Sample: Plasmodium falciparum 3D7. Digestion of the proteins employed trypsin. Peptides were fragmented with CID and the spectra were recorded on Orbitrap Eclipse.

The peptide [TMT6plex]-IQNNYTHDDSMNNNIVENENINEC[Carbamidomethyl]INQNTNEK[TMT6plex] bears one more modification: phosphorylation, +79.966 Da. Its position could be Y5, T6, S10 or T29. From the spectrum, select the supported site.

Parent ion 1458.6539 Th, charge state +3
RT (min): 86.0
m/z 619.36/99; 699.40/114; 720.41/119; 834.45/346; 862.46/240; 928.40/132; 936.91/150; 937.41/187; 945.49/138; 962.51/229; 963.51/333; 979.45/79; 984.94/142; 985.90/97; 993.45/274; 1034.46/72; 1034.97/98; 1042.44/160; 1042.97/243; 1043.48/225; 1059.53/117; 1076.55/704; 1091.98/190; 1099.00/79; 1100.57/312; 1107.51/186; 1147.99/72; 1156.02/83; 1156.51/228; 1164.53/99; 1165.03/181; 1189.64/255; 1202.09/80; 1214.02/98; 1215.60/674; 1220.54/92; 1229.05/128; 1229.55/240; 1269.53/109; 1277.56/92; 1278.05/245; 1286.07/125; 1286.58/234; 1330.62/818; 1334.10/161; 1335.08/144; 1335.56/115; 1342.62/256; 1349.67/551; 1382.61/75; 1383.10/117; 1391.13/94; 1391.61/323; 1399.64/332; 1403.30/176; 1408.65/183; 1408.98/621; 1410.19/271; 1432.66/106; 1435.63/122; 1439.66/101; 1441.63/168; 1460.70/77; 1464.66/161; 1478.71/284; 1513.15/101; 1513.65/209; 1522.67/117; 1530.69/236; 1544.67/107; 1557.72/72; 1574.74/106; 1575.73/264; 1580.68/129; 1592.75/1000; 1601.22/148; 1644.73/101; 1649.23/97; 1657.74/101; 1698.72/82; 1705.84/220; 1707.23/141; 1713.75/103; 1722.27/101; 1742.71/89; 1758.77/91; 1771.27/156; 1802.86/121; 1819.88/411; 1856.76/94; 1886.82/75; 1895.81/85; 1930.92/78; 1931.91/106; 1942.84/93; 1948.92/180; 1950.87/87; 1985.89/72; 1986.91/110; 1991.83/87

The fragment evidence, b(6) at 963.51, b(8) at 1215.60 and b(9) at 1330.62, agrees with S10 but not with T6. Evidence: b(6) at 963.51, b(8) at 1215.60 and b(9) at 1330.62. Fits S10. Does not fit Y5. Agreement with y(7) at 1076.55, y(9) at 1349.67 and y(11) at 1592.75 is found for S10 but not for T29. Localized to S10: [TMT6plex]-IQNNYTHDDS[Phospho]MNNNIVENENINEC[Carbamidomethyl]INQNTNEK[TMT6plex].

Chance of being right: 99%
Assigned peaks:
619.36	y(3)
720.41	y(4)
834.45	y(5)
962.51	y(6)
1076.55	y(7)
1189.64	y(8)
1349.67	y(9)
1478.71	y(10)
1592.75	y(11)
1705.84	y(12)
1819.88	y(13)
1948.92	y(14)
1522.67	y(23)++
699.40	b(4)
862.46	b(5)
963.51	b(6)
1100.57	b(7)
1215.60	b(8)
1330.62	b(9)
1742.71	b(12)
1856.76	b(13)
985.90	b(14)++
1042.44	b(15)++
1091.98	b(16)++
1156.51	b(17)++
1391.61	b(21)++
1513.15	b(23)++
1059.53	y(7)-NH3
1460.70	y(10)-H2O
1574.74	y(11)-H2O
1575.73	y(11)-NH3
1802.86	y(13)-NH3
1930.92	y(14)-H2O
1931.91	y(14)-NH3
1399.64	b(10)-H3PO4
1530.69	b(11)-H3PO4
1644.73	b(12)-H3PO4
1758.77	b(13)-H3PO4
936.91	b(14)-H3PO4++
1985.89	b(15)-H3PO4
993.45	b(15)-H3PO4++
1107.51	b(17)-H3PO4++
1147.99	b(17)-NH3++
1164.53	b(18)-H3PO4++
1229.05	b(19)-H3PO4++
1269.53	b(19)-NH3++
1286.07	b(20)-H3PO4++
1342.62	b(21)-H3PO4++
1383.10	b(21)-NH3++
1657.74	b(26)-H3PO4++
1950.87	b(31)-H3PO4++
937.41	b(14)-H3PO4++ isotope
1165.03	b(18)-H3PO4++ isotope
1229.55	b(19)-H3PO4++ isotope
1286.58	b(20)-H3PO4++ isotope
1513.65	b(23)++ isotope
1986.91	b(15)-H3PO4 isotope